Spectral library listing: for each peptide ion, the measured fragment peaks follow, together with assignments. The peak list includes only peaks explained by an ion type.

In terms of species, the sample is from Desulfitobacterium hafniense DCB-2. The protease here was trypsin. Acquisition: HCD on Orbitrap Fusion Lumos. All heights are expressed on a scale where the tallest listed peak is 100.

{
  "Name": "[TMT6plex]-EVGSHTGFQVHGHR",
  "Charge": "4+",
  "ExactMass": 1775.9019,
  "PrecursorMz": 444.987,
  "peakList": [[101.072, 6, "imm. Q"], [110.073, 100, "imm. H"], [112.088, 2, "imm. R-17"], [120.082, 25, "imm. F"], [158.094, 6, "y1-17"], [159.078, 3, "TG internal"], [167.095, 7, "HG-28 internal"], [175.121, 39, "y1"], [177.104, 8, "GF-28 internal"], [195.090, 19, "HG internal"], [197.106, 2, "SH-28 internal"], [205.099, 3, "GF internal"], [225.101, 3, "SH internal"], [230.173, 7, "cleaved tag"], [237.137, 2, "VH internal"], [239.117, 3, "HT internal"], [253.636, 16, "y4^2+"], [276.138, 6, "FQ internal"], [295.155, 5, "y2-17"], [306.148, 4, "TGF internal"], [312.182, 8, "y2"], [331.222, 7, "a1"], [332.151, 2, "HGH internal"], [333.160, 4, "GFQ internal"], [352.177, 8, "y3-17"], [358.687, 3, "y6-17^2+"], [359.218, 23, "b1"], [361.200, 4, "b5-18^2+"], [369.204, 56, "y3"], [411.724, 8, "b6-18^2+"], [420.730, 11, "b6^2+"], [430.292, 5, "a2"], [434.209, 3, "TGFQ internal"], [440.236, 22, "b7-18^2+"], [449.241, 20, "b7^2+"], [458.288, 12, "b2"], [469.247, 3, "y8^2+"], [488.254, 2, "y4-18"], [489.238, 5, "y4-17"], [506.264, 45, "y4"], [513.771, 6, "b8-18^2+"], [515.310, 29, "b3"], [519.771, 3, "y9^2+"], [522.779, 9, "b8^2+"], [574.347, 21, "a4"], [577.801, 8, "b9-18^2+"], [584.332, 12, "b4-18"], [586.806, 6, "b9^2+"], [602.343, 41, "b4"], [605.333, 16, "y5"], [711.408, 3, "a5"], [716.367, 4, "y6-17"], [733.393, 7, "y6"], [739.403, 5, "b5"], [880.463, 2, "y7"], [937.485, 3, "y8"], [1038.533, 2, "y9"], [1039.536, 2, "y9 isotope"]]
}
Chance of being right: 0.99

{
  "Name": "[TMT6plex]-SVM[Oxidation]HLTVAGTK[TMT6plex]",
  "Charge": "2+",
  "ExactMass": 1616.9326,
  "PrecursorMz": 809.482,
  "peakList": [[110.072, 13, "imm. H"], [223.157, 8, "HL-28 internal"], [230.172, 100, "cleaved tag"], [251.152, 11, "HL internal"], [285.104, 4, "M[Oxidation]H internal"], [289.210, 26, "a1"], [317.205, 62, "b1"], [334.190, 10, "HLT-18 internal"], [352.201, 5, "HLT internal"], [376.279, 39, "y1"], [388.279, 85, "a2"], [398.264, 5, "b2-18"], [416.275, 67, "b2"], [460.301, 5, "y2-17"], [477.328, 20, "y2"], [499.312, 67, "b3-64"], [516.339, 3, "y3-18"], [534.350, 56, "y3"], [563.311, 17, "b3"], [605.388, 70, "y4"], [636.372, 67, "b4-64"], [672.376, 8, "a4"], [700.371, 15, "b4"], [704.457, 42, "y5"], [749.457, 39, "b5-64"], [777.481, 61, "parent-64^2+"], [785.461, 4, "a5"], [787.494, 8, "y6-18"], [805.505, 62, "y6"], [813.461, 7, "b5"], [850.506, 29, "b6-64"], [900.579, 5, "y7-18"], [914.506, 7, "b6"], [918.590, 36, "y7"], [949.575, 17, "b7-64"], [1020.612, 15, "b8-64"], [1037.638, 3, "y8-18"], [1055.650, 24, "y8"], [1077.632, 6, "b9-64"], [1138.687, 17, "y9-64"], [1178.682, 3, "b10-64"]]
}
Chance of being right: 0.99

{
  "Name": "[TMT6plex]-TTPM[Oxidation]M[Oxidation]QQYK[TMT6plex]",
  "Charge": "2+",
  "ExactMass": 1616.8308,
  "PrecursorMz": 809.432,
  "peakList": [[230.172, 100, "cleaved tag"], [303.226, 25, "a1"], [331.221, 46, "b1"], [376.280, 41, "y1"], [404.275, 30, "a2"], [414.259, 10, "b2-18"], [432.270, 54, "b2"], [501.329, 4, "a3"], [539.344, 39, "y2"], [612.362, 9, "b4-64"], [650.377, 9, "y3-17"], [667.404, 30, "y3"], [676.360, 4, "b4"], [777.433, 15, "parent-64^2+"], [795.463, 23, "y4"], [878.501, 22, "y5-64"], [1015.519, 4, "b7-64"], [1122.590, 10, "y7-64"]]
}
Chance of being right: 0.99

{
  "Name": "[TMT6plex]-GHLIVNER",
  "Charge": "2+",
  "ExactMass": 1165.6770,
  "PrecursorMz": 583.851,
  "peakList": [[110.072, 19, "imm. H"], [112.088, 5, "imm. R-17"], [158.094, 10, "y1-17"], [175.121, 70, "y1"], [199.182, 3, "LI-28 internal"], [214.121, 4, "VN internal"], [216.100, 4, "NE-28 internal"], [223.157, 8, "HL-28 internal"], [226.084, 3, "NE-18 internal"], [227.178, 3, "LI internal"], [230.172, 36, "cleaved tag"], [244.095, 9, "NE internal"], [251.153, 11, "HL internal"], [259.199, 9, "a1"], [287.138, 7, "y2-17"], [287.194, 25, "b1"], [304.164, 9, "y2"], [325.716, 15, "b4^2+"], [327.206, 2, "IVN internal"], [343.165, 3, "VNE internal"], [364.238, 6, "HLI internal"], [375.251, 5, "b5^2+"], [396.260, 28, "a2"], [401.182, 20, "y3-17"], [418.208, 10, "y3"], [424.255, 86, "b2"], [432.273, 3, "b6^2+"], [440.758, 3, "y7^2+"], [496.795, 3, "b7^2+"], [500.251, 4, "y4-17"], [509.345, 23, "a3"], [517.278, 16, "y4"], [537.340, 100, "b3"], [574.846, 5, "parent-18^2+"], [575.339, 5, "parent-17^2+"], [622.430, 12, "a4"], [630.362, 27, "y5"], [650.425, 54, "b4"], [721.498, 4, "a5"], [743.447, 30, "y6"], [749.494, 18, "b5"], [863.480, 3, "y7-17"], [863.538, 16, "b6"], [880.507, 17, "y7"], [964.585, 5, "a7"], [992.583, 7, "b7"]]
}
Chance of being right: 0.99